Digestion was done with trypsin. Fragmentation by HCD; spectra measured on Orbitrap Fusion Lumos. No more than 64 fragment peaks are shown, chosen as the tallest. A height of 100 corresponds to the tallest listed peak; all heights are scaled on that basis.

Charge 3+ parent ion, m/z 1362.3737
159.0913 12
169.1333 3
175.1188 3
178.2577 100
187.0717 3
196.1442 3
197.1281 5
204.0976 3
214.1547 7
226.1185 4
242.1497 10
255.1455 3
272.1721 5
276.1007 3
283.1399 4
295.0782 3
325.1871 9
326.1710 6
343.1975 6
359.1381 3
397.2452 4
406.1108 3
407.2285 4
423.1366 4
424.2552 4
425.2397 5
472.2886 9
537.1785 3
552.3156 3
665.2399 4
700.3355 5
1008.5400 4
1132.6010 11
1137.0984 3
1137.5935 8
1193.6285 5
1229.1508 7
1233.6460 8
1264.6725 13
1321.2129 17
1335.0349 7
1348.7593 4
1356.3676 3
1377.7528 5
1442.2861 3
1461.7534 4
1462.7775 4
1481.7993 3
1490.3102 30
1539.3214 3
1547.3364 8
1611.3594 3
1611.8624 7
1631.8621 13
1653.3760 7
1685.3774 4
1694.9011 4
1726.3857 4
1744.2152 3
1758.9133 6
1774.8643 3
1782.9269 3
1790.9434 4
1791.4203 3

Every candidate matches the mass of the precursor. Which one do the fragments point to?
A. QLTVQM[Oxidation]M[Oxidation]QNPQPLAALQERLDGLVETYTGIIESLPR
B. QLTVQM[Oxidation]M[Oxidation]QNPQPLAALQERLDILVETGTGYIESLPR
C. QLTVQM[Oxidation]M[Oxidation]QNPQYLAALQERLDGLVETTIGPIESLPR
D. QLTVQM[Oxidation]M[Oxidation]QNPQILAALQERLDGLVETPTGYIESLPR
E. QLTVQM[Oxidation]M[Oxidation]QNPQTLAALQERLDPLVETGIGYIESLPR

D = QLTVQM[Oxidation]M[Oxidation]QNPQILAALQERLDGLVETPTGYIESLPR.

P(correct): 0.99
Peak annotations:
175.1188  y1
214.1547  a2
226.1185  int PQ
242.1497  b2
255.1455  y2-NH3
272.1721  y2
276.1007  int QM[Oxidation]
295.0782  int M[Oxidation]M[Oxidation]
325.1871  b3-H2O
326.1710  b3-NH3
343.1975  b3
423.1366  int QM[Oxidation]M[Oxidation]
424.2552  b4-H2O
425.2397  b4-NH3
472.2886  y4
537.1785  int M[Oxidation]M[Oxidation]QN
552.3156  b5-H2O
700.3355  b6-NH3
1008.5400  y18^2
1132.6010  y10
1137.0984  y20^2
1137.5935  y20^2+i
1193.6285  y21^2
1229.1508  y22^2
1233.6460  y11
1264.6725  y23^2
1321.2129  y24^2
1356.3676  p-H2O^3
1377.7528  y25^2
1461.7534  y13
1481.7993  y27-NH3^2
1490.3102  y27^2
1547.3364  y28^2
1611.3594  y29^2
1611.8624  y29^2+i
1631.8621  y15